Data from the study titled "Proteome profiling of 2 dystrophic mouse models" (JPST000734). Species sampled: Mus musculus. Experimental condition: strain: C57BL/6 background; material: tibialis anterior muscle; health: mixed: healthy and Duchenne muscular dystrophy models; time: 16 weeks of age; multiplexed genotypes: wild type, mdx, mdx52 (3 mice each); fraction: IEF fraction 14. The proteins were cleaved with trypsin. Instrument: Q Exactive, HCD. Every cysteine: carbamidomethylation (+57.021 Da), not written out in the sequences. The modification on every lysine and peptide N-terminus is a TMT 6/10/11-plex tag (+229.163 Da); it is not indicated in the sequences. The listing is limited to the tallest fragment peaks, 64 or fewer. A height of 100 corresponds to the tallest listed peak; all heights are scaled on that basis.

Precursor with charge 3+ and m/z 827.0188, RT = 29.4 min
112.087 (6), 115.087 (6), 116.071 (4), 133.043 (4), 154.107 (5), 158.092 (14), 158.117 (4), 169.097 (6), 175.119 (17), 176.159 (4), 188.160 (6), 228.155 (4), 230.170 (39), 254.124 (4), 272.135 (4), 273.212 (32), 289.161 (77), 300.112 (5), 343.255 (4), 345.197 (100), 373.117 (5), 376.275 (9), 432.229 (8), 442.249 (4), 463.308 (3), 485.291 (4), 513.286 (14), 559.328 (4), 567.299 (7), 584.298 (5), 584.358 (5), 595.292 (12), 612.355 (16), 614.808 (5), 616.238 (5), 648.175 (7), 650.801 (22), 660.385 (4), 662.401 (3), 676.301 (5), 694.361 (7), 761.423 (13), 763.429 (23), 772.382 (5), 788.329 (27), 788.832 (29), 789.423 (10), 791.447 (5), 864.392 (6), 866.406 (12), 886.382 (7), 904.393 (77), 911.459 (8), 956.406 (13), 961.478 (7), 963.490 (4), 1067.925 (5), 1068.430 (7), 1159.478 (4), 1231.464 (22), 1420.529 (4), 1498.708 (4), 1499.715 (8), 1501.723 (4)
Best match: DPAVCRPCDCDPMGSQDGGR, 99%
Molecular formula: C93[13C]4H156N31[15N]O36S4 | Mass error: -0.1 ppm | Bond coverage: 10 of 19 | From protein: Laminin subunit beta-2 (Lamb2, Q61292) | Residues: 406-425 | Organism: Mus musculus | Observed mass: 2478.035 Da
Annotated peaks:
R-NH3 immonium	112.087
C(cam) immonium	133.043
y1-NH3	158.092
int PA	169.097
y1	175.119
intact tag	230.170
y3-NH3	272.135
y3	289.161
b1	345.197
int PCD	373.117
b2	442.249
a3	485.291
b3	513.286
int PAVCR	584.298
a4	584.358
b4	612.355
int PMGSQD	616.238
int PCDCD	648.175
b9 2+	650.801
y7	676.301
b5	772.382
b11 2+	788.329
b11 2+ isotope	788.832
y9-H2O	886.382
y9	904.393
b6-NH3	911.459
y19 2+	1067.925
y19 2+ isotope	1068.430